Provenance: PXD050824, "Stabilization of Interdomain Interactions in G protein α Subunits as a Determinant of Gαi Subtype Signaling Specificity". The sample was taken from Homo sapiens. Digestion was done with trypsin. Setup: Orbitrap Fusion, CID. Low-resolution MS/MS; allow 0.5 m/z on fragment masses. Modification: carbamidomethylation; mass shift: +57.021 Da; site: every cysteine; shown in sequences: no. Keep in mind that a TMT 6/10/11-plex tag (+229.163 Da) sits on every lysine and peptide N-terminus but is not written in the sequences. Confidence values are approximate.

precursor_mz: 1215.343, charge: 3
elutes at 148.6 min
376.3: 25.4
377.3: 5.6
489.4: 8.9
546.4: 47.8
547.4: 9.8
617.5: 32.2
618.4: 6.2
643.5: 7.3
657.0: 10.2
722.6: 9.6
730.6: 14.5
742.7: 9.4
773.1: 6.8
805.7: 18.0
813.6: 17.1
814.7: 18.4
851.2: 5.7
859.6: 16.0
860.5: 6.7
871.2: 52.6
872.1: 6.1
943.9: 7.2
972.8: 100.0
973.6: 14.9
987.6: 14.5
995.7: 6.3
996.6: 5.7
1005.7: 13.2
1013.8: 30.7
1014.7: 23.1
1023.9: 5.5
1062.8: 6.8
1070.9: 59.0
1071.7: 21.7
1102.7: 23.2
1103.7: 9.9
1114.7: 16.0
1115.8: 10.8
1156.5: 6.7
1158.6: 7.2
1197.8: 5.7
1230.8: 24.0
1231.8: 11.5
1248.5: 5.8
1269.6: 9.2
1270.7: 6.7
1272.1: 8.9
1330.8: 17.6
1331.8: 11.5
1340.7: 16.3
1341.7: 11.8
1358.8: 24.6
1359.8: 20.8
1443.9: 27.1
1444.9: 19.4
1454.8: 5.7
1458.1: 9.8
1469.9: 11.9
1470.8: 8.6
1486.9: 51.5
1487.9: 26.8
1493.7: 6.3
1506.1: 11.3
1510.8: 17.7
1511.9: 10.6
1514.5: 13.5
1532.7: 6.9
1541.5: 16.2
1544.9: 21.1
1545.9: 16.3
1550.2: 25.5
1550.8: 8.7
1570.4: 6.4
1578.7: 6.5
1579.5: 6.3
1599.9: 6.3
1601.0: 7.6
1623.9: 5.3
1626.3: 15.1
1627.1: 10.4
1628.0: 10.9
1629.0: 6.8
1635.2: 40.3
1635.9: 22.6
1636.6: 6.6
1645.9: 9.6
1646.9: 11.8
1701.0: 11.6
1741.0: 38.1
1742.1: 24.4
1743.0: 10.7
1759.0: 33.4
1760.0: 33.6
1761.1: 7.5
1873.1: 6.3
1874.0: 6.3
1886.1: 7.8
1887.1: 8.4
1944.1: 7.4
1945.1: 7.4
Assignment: LTAQVASLTSELTTLNATIQQQDQELAGLK - almost certain, 99%
Modifications: only the fixed ones | Formula: C152[13C]8H273N39[15N]2O54 | Protein: Nuclear mitotic apparatus protein 1 (NUMA1, Q14980) | Species: Homo sapiens | Observed mass: 3643.007 Da | Order not fixed by the main ion series: L1-T2, A3-Q4, S7-L8, S10-E11
Identified fragments:
| m/z | ion |
|---|---|
| 376.3 | y1 |
| 489.4 | y2 |
| 546.4 | y3 |
| 617.5 | y4 |
| 730.6 | y5 |
| 859.6 | y6 |
| 987.6 | y7 |
| 1102.7 | y8 |
| 1230.8 | y9 |
| 1358.8 | y10 |
| 1486.9 | y11 |
| 1599.9 | y12 |
| 1701.0 | y13 |
| 851.2 | y13(2+) |
| 1886.1 | y15 |
| 1601.0 | y28(2+) |
| 643.5 | b4 |
| 742.7 | b5 |
| 813.6 | b6 |
| 1013.8 | b8 |
| 1114.7 | b9 |
| 1330.8 | b11 |
| 1443.9 | b12 |
| 722.6 | b12(2+) |
| 1544.9 | b13 |
| 1645.9 | b14 |
| 1759.0 | b15 |
| 1873.1 | b16 |
| 1944.1 | b17 |
| 972.8 | b17(2+) |
| 1272.1 | b22(2+) |
| 1458.1 | b25(2+) |
| 1514.5 | b26(2+) |
| 1550.2 | b27(2+) |
| 1578.7 | b28(2+) |
| 1635.2 | b29(2+) |
| 1340.7 | y10-18 |
| 1469.9 | y11-17 |
| 995.7 | b8-18 |
| 1741.0 | b15-18 |
| 871.2 | b15-18(2+) |
| 1070.9 | b19-18(2+) |
| 377.3 | y1+i |
| 547.4 | y3+i |
| 618.4 | y4+i |
| 860.5 | y6+i |
| 1014.7 | b8+i |
| 1103.7 | y8+i |
| 1115.8 | b9+i |
| 1231.8 | y9+i |
| 1331.8 | b11+i |
| 1359.8 | y10+i |
| 1444.9 | b12+i |
| 1470.8 | y11-17+i |
| 1487.9 | y11+i |
| 1545.9 | b13+i |
| 1646.9 | b14+i |
| 1742.1 | b15-18+i |
| 1760.0 | b15+i |
| 1874.0 | b16+i |
| 1887.1 | y15+i |
| 1945.1 | b17+i |